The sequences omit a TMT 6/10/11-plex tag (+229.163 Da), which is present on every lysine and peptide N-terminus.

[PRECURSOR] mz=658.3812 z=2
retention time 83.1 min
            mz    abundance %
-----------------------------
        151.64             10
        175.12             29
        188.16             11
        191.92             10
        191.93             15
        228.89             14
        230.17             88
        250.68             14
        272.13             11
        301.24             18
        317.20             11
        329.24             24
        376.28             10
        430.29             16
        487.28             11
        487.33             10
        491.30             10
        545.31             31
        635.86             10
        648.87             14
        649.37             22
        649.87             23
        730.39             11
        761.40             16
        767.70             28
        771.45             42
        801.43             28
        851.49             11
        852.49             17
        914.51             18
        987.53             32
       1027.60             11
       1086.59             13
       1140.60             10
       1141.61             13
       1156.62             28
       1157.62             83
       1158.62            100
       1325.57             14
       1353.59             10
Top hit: VTDANALLNR (0.99)
Modifications: only the fixed ones
Chemical formula: C53[13C]4H99N16[15N]O18
Backbone bonds with an ion: 8 of 9
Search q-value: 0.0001
Fragment matches: 175.12 = y1, 230.17 = cleaved tag, 272.13 = y2-17, 301.24 = a1, 329.24 = b1, 430.29 = b2, 545.31 = b3, 649.37 = precursor-18(2+), 649.87 = precursor-17(2+), 730.39 = b5, 771.45 = y7, 801.43 = b6, 914.51 = b7, 987.53 = y9, 1027.60 = b8

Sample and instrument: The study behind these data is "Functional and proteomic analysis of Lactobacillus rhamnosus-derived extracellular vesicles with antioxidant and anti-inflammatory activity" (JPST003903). Sample organism: Lacticaseibacillus rhamnosus. The study compares the proteomes of naturally secreted extracellular vesicles (EVs) and artificially generated cell-derived vesicles (CDVs) from a water kefir isolate of Lactobacillus rhamnosus. The vesicle types were also compared in antioxidant and anti-inflammatory cell assays. Six samples were TMT 6-plex labelled and pooled into one LC-MS/MS run. Sample conditions: strain: BS-Pro-8 (KCTC 15876BP); material: bacterial vesicles (extracellular vesicles and cell-derived vesicles, pooled); method: TMT 6-plex, nano-LC C18, Orbitrap Exploris 480; tmt channels: extracellular vesicles and cell-derived vesicles. Digest: trypsin. Fragmentation used: HCD.